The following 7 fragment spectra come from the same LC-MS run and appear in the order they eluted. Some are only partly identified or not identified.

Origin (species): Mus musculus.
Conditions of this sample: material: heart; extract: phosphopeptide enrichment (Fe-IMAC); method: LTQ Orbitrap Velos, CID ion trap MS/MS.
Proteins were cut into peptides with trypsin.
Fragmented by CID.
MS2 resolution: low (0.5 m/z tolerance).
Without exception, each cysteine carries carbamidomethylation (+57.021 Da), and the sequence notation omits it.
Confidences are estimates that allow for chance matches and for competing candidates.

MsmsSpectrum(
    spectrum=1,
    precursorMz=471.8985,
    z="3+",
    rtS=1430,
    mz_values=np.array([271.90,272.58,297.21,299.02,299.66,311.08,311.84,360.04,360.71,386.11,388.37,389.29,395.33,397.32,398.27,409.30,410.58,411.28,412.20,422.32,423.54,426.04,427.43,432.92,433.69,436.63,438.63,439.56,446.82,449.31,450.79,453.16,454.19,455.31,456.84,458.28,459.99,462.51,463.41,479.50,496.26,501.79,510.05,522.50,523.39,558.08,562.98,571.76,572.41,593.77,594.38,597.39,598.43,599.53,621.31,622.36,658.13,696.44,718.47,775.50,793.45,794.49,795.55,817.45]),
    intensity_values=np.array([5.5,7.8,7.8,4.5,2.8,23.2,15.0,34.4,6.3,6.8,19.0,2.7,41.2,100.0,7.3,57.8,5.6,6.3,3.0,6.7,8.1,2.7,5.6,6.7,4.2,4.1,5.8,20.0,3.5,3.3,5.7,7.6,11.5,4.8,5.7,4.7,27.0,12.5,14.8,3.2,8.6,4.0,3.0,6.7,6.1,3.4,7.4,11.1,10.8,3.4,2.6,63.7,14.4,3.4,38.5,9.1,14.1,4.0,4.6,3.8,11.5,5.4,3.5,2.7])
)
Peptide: T(+79.97)ESKAYGSIIHK
Estimated probability: 70%
Could also be: TES(+79.97)KAYGSIIHK - 10%
Identified fragments, taking the likeliest candidate: 397.32: y(3)+, 597.39: y(5)+, 311.08: b(2)+, 423.54: b(11)+++, 360.04: b(7)-H3PO4++, 409.30: y(7)++ or b(7)++, 439.56: p-H3PO4+++, 598.43: y(5)+ M+1

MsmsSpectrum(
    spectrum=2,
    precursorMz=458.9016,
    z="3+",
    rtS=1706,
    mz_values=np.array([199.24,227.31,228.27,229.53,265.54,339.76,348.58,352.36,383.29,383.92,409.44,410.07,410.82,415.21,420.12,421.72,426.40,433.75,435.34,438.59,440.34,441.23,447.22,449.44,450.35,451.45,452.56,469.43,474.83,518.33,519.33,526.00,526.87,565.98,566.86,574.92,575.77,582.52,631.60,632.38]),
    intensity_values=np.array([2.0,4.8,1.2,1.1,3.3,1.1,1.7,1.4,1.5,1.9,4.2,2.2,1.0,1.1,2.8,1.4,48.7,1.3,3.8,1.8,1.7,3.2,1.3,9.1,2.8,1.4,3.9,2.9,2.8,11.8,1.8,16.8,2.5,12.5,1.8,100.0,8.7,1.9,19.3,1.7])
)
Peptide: ILLSHDS(+79.97)PTRR
Estimated probability: 90%
Could also be: ILLSHDSPT(+79.97)RR - 5%
Calculated monoisotopic mass: 1373.6817 Da
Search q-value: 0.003
Residues the ladder does not order: H5-R11
Identified fragments, taking the likeliest candidate: 474.83: y(7)++, 518.33: y(8)++, 574.92: y(9)++, 631.60: y(10)++, 227.31: b(2)+, 469.43: y(8)-H3PO4++, 526.00: y(9)-H3PO4++, 565.98: y(9)-H2O++, 426.40: p-H3PO4+++

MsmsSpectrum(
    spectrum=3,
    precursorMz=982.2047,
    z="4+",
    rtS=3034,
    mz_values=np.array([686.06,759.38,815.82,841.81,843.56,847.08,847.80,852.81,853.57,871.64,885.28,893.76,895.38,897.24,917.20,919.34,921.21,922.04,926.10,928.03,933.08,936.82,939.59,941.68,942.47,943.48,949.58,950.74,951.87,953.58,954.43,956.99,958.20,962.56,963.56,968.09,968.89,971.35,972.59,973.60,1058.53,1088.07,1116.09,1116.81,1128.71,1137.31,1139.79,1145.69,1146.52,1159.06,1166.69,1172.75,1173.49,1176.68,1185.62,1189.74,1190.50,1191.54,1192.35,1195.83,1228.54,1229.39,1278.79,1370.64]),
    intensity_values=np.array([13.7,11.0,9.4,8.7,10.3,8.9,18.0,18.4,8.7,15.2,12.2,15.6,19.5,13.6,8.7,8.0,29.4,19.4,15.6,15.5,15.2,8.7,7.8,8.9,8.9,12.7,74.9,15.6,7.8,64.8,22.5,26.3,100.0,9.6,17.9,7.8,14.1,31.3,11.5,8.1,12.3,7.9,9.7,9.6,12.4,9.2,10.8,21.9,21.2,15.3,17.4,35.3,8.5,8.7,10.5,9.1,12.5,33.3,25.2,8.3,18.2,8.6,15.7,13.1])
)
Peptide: LLQGPAPSSPSKAPHSPES(+79.97)PGHSDNPQSSPDSLEASPR
Estimated probability: 35%
Could also be: LLQGPAPSS(+79.97)PSKAPHSPESPGHSDNPQSSPDSLEASPR - 25%; LLQGPAPSSPSKAPHS(+79.97)PESPGHSDNPQSSPDSLEASPR - 15%; LLQGPAPS(+79.97)SPSKAPHSPESPGHSDNPQSSPDSLEASPR - 5%
Identified fragments, taking the likeliest candidate: 759.38: y(7)+, 971.35: y(9)+, 1058.53: y(10)+, 1370.64: y(13)+, 1191.54: y(35)+++, 1278.79: b(25)++, 926.10: b(19)-H3PO4++, 1172.75: b(24)-H3PO4++, 1145.69: y(11)+ or b(12)-H2O+, 958.20: p-H3PO4++++

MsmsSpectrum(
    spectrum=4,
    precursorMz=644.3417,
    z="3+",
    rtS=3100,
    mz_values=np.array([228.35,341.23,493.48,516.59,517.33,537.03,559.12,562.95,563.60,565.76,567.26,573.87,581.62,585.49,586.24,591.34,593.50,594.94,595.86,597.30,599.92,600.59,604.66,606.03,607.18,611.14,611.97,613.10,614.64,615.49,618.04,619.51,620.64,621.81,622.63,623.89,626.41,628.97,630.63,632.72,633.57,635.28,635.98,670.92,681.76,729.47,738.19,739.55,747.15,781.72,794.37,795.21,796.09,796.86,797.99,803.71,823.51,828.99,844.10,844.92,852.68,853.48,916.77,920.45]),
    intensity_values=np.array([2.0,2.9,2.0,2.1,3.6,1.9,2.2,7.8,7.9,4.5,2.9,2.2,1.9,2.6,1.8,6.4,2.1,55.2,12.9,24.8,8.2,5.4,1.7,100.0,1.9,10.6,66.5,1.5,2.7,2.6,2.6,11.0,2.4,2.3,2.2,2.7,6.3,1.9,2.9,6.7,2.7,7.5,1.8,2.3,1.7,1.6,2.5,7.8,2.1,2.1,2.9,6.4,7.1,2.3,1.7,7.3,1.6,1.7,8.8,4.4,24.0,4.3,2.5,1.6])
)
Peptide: VQLLHSQNTS(+79.97)LINQKK
Estimated probability: 55%
Could also be: VQLLHSQNT(+79.97)SLINQKK - 25%; VQLLHS(+79.97)QNTSLINQKK - 15%
Identified fragments, taking the likeliest candidate: 517.33: y(4)+, 670.92: y(11)++, 739.55: y(12)++, 796.09: y(13)++, 852.68: y(14)++, 341.23: b(3)+, 591.34: b(5)+, 920.45: b(8)+, 594.94: b(10)++, 747.15: y(13)-H3PO4++, 803.71: y(14)-H3PO4++, 844.10: b(15)-H3PO4++ or y(14)-NH3++, 611.97: p-H3PO4+++

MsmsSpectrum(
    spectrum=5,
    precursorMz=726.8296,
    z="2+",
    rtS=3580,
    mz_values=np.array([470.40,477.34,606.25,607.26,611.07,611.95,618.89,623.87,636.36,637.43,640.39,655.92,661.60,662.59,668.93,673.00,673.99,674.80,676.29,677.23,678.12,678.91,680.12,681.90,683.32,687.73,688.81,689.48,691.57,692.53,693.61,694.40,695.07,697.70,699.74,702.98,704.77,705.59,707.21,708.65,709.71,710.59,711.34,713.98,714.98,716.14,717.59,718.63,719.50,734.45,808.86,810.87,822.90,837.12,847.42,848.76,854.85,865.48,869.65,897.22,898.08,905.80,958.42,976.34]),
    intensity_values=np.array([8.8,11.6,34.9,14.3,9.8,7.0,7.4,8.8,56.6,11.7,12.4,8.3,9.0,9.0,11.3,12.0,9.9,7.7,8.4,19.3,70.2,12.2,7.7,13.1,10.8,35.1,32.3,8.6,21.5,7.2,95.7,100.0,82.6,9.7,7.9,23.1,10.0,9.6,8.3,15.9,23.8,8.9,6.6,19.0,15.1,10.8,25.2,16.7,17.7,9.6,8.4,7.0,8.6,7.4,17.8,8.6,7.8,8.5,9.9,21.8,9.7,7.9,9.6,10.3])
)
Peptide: (-17.03)-QHEVEIPS(+79.97)PTPR
Estimated probability: 80%
Could also be: (-17.03)-QHEVEIPSPT(+79.97)PR - 10%
Identified fragments, taking the likeliest candidate: 470.40: y(4)+, 734.45: y(6)+, 847.42: y(7)+, 976.34: y(8)+, 477.34: b(4)+, 606.25: b(5)+, 636.36: y(6)-H3PO4+, 678.12: p-H3PO4++, 607.26: b(5)+ M+1

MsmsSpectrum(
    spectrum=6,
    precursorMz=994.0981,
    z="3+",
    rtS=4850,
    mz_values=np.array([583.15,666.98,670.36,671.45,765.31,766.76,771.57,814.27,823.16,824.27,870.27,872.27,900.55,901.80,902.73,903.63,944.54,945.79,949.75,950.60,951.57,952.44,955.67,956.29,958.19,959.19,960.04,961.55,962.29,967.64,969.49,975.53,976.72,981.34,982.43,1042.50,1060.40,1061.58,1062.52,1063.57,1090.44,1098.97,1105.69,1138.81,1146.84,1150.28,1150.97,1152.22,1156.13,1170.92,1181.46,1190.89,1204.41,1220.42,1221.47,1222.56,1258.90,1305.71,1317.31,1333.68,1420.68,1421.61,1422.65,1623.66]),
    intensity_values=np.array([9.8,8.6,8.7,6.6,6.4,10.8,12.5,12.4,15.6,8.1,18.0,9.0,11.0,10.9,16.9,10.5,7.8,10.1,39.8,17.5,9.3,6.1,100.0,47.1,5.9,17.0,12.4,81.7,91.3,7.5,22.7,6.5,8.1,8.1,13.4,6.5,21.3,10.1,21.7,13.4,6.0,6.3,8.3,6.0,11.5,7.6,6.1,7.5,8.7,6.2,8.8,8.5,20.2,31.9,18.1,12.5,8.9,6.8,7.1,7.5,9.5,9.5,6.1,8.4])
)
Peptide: ATNHGVGQAILTS(+79.97)TESLCCETSSFSDK
Estimated probability: 40%
Could also be: ATNHGVGQAILT(+79.97)STESLCCETSSFSDK - 20%; ATNHGVGQAILTST(+79.97)ESLCCETSSFSDK - 15%; ATNHGVGQAILTSTES(+79.97)LCCETSSFSDK - 15%
Identified fragments, taking the likeliest candidate: 583.15: y(5)+, 670.36: y(6)+, 771.57: y(7)+, 900.55: y(8)+, 1060.40: y(9)+, 1220.42: y(10)+, 1420.68: y(12)+, 765.31: b(8)+, 949.75: b(10)+, 1062.52: b(11)+, 1105.69: b(20)++, 1156.13: b(21)++, 1042.50: y(9)-H2O+, 967.64: y(17)-H3PO4++, 1152.22: y(21)-H3PO4++, 1150.97: b(22)-H3PO4++, 961.55: p-H3PO4+++, 950.60: b(10)+ M+1, 1061.58: y(9)+ M+1, 1063.57: b(11)+ M+1, 1221.47: y(10)+ M+1, 1421.61: y(12)+ M+1

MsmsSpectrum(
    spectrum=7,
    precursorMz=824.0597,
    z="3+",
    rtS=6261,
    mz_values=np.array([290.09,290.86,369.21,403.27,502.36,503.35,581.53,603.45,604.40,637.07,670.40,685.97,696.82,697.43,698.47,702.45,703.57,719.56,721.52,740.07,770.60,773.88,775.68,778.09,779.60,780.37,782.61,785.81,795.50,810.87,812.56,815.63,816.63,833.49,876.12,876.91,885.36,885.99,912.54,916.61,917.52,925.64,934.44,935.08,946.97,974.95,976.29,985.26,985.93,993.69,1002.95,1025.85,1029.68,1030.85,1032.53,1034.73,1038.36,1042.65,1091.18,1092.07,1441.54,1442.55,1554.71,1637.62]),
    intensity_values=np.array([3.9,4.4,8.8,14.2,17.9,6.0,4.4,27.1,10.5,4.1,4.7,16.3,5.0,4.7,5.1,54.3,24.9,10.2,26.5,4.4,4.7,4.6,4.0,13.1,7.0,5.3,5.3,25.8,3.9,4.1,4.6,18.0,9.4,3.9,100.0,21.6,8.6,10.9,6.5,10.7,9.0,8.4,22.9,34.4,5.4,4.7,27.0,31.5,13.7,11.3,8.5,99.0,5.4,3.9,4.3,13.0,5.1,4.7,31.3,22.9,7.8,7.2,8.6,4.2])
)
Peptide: LSSVT(+79.97)EDEDQDAALTIVTVLDR
Estimated probability: 50%
Could also be: LS(+79.97)SVTEDEDQDAALTIVTVLDR - 25%; LSS(+79.97)VTEDEDQDAALTIVTVLDR - 20%
Identified fragments, taking the likeliest candidate: 290.09: y(2)+, 403.27: y(3)+, 502.36: y(4)+, 603.45: y(5)+, 702.45: y(6)+, 815.63: y(7)+, 916.61: y(8)+, 1029.68: y(9)+, 697.43: b(6)+, 812.56: b(7)+, 685.97: b(12)++, 1441.54: b(13)+, 721.52: b(13)++, 1554.71: b(14)+, 778.09: b(14)++, 934.44: b(17)++, 985.26: b(18)++, 1034.73: b(19)++, 1091.18: b(20)++, 993.69: y(18)-H3PO4++, 369.21: b(4)-H2O+, 1038.36: b(9)-H2O+, 637.07: b(12)-H3PO4++, 1637.62: b(15)-H2O+, 779.60: b(15)-H3PO4++, 876.12: b(16)-H2O++, 925.64: b(17)-H2O++, 985.93: b(19)-H3PO4++, 1025.85: b(19)-H2O++, 885.36: b(16)++ or b(17)-H3PO4++, 503.35: y(4)+ M+1, 604.40: y(5)+ M+1, 703.57: y(6)+ M+1, 816.63: y(7)+ M+1, 1030.85: y(9)+ M+1, 1442.55: b(13)+ M+1